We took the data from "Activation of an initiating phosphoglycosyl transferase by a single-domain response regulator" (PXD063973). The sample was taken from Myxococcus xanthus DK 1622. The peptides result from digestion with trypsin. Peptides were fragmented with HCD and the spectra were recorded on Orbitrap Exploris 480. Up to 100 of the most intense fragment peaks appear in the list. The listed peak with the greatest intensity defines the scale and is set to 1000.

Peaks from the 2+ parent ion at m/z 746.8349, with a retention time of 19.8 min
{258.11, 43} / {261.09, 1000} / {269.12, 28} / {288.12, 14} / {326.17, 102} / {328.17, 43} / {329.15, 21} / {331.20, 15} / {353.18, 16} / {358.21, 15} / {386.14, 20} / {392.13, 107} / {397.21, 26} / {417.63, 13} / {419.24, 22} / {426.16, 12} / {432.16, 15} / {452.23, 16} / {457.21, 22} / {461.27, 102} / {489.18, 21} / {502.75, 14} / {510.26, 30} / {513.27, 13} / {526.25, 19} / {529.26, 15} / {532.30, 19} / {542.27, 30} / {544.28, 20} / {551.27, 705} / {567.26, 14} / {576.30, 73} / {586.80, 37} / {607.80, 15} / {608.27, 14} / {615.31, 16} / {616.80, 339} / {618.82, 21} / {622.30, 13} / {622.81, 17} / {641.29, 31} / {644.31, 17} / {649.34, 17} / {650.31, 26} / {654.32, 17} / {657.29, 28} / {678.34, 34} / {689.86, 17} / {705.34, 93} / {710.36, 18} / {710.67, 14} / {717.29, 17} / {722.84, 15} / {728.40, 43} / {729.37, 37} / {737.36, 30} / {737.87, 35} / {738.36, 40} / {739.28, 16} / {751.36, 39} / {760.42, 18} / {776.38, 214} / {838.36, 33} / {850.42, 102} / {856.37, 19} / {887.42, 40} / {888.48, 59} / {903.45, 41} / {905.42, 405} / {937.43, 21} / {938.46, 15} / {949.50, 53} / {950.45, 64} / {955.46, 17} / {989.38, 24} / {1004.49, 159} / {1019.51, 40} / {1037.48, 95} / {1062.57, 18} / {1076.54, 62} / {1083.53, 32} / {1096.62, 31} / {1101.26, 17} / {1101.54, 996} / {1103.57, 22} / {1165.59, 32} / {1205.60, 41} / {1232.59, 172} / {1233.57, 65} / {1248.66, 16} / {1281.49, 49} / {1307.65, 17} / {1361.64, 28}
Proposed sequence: MEMPVEAEDGGTVK, probability 99%
Mods: none
Elemental formula: C61H101N15O24S2
Mass error: -2.2 ppm
Share of listed intensity explained: 71%
Source protein: Biotin/lipoic acid binding domain protein (MXAN_5594, Q1D0U0)
Protein positions: 37-50
Stretches of unproven order: G10-K14
Annotation: b(2) = 261.09; int. PVE = 326.17; b(3) = 392.13; int. PVEA = 397.21; int. EMPV = 457.21; y(5) = 461.27; b(4) = 489.18; y(10)²⁺ = 502.75; int. PVEAE = 526.25; y(11)-H2O²⁺ = 542.27; y(11)²⁺ = 551.27; y(6) = 576.30; y(12)-H2O²⁺ = 607.80; y(12)²⁺ = 616.80; y(7) = 705.34; b(6) = 717.29; y(8) = 776.38; y(9)-H2O = 887.42; y(9) = 905.42; y(10) = 1004.49; y(11)-H2O = 1083.53; y(11) = 1101.54; y(12) = 1232.59; y(13) = 1361.64